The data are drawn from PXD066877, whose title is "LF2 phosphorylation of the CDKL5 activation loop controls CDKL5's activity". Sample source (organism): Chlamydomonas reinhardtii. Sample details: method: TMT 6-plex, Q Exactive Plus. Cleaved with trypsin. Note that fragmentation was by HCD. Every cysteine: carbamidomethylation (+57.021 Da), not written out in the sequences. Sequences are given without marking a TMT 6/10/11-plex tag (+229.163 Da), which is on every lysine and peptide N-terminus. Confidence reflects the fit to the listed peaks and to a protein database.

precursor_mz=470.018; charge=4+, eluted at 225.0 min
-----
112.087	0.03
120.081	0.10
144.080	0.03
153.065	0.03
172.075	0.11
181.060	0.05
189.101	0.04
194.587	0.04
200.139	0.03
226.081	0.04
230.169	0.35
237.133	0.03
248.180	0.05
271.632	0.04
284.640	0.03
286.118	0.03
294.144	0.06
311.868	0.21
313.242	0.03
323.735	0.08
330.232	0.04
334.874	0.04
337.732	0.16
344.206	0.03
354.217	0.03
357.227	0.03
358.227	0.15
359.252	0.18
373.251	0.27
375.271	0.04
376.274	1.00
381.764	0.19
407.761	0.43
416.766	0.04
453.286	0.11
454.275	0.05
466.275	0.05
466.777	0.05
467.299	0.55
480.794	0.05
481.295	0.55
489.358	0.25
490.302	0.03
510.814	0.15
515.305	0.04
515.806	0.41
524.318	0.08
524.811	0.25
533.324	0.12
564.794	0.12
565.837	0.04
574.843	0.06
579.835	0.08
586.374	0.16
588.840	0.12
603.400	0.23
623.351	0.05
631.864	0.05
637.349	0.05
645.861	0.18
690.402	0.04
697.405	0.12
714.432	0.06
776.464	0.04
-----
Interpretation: SKAS[Phospho]FSQNLK (confidence 0.80) or SKASFS[Phospho]QNLK (confidence 0.15)
Taxon: Chlamydomonas reinhardtii; Neutral mass: 1876.043 Da
What each peak is for the first candidate: [(120.081, "imm F"), (230.169, "tag ion"), (337.732, "b2 2+"), (373.251, "b3 2+"), (376.274, "y1"), (407.761, "b4-H3PO4 2+"), (481.295, "b5-H3PO4 2+"), (489.358, "y2"), (524.811, "b6-H3PO4 2+"), (564.794, "b6-H2O 2+"), (586.374, "y3-NH3"), (588.840, "b7-H3PO4 2+"), (603.400, "y3"), (645.861, "b8-H3PO4 2+"), (714.432, "y4-NH3")]